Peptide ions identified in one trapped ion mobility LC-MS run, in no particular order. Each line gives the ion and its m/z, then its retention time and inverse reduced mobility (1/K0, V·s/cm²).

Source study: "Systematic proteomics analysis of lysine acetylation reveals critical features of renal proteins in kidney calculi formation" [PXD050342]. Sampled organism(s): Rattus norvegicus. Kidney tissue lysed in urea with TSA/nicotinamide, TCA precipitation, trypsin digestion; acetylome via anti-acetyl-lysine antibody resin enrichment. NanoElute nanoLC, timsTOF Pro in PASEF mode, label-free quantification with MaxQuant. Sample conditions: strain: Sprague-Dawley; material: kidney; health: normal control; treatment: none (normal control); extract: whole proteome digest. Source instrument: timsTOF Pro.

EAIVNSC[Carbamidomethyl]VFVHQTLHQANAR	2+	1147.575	40.8	1.352
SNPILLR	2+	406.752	31.1	0.816
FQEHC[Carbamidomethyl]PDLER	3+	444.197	15.8	0.792
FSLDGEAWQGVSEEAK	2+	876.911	59.5	1.106
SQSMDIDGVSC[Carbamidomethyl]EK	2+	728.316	23.8	1.006
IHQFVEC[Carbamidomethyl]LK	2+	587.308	26.6	0.951
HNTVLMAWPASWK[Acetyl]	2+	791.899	65.7	1.067
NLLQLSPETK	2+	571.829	44.8	0.908
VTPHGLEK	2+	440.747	8.0	0.844
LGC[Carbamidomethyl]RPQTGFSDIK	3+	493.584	23.8	0.805
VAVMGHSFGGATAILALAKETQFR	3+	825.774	79.2	1.163
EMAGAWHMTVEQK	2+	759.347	33.3	1.055
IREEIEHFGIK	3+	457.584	28.6	0.794
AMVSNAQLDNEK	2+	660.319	16.8	0.975
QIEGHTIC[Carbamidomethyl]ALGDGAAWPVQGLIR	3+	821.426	75.6	1.105
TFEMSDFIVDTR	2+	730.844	71.5	1.012
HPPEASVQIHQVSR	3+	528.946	13.5	0.854
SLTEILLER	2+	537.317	61.9	0.891
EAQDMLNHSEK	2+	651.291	9.8	0.990
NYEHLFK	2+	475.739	21.9	0.859
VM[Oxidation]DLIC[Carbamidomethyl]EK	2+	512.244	22.2	0.871
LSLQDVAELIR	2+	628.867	81.0	0.956
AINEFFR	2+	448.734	43.4	0.797
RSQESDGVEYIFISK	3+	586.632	49.2	0.888
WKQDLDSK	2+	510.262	9.8	0.876
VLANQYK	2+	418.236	10.0	0.805
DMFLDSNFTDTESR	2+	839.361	60.6	1.128
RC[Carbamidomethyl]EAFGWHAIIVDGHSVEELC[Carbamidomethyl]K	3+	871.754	55.7	1.056
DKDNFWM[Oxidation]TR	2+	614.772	26.8	0.913
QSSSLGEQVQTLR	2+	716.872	29.5	1.009
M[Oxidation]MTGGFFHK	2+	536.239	23.8	0.881
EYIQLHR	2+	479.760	18.5	0.853
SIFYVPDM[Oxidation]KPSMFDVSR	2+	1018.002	77.0	1.228
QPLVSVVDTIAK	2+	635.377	63.3	0.998
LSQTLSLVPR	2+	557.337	46.9	0.927
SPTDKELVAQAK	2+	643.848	12.1	0.977
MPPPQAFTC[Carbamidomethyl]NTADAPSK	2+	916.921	34.7	1.133
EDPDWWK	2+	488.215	41.0	0.801
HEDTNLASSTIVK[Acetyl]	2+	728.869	32.7	1.017
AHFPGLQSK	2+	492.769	18.7	0.870
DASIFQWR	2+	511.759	60.9	0.840
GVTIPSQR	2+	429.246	16.7	0.804
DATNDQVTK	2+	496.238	7.5	0.831
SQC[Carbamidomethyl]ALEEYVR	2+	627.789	35.6	0.958
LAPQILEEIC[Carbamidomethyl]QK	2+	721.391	61.5	1.019
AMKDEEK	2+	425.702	4.3	0.798
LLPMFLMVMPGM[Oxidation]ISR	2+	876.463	84.2	1.109
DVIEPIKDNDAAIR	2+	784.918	35.9	1.061
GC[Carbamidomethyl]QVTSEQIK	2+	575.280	11.4	0.921
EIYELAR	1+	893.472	28.7	1.232
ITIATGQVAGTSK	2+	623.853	25.9	0.960
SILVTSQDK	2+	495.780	12.4	0.862
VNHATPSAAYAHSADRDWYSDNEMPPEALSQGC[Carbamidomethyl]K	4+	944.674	41.3	1.056
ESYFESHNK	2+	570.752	9.8	0.909
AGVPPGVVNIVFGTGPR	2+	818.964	77.9	1.104
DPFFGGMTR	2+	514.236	48.9	0.866
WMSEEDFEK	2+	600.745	37.1	0.932
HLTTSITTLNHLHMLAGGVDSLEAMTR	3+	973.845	70.3	1.116
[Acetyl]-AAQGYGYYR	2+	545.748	31.8	0.922
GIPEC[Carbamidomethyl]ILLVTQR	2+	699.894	70.0	1.004
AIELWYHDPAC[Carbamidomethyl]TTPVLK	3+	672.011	62.6	0.886
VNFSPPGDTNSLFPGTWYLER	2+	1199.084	80.0	1.322
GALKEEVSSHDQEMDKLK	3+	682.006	18.5	0.935
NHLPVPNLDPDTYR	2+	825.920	49.1	1.069
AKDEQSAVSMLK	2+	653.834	20.6	0.983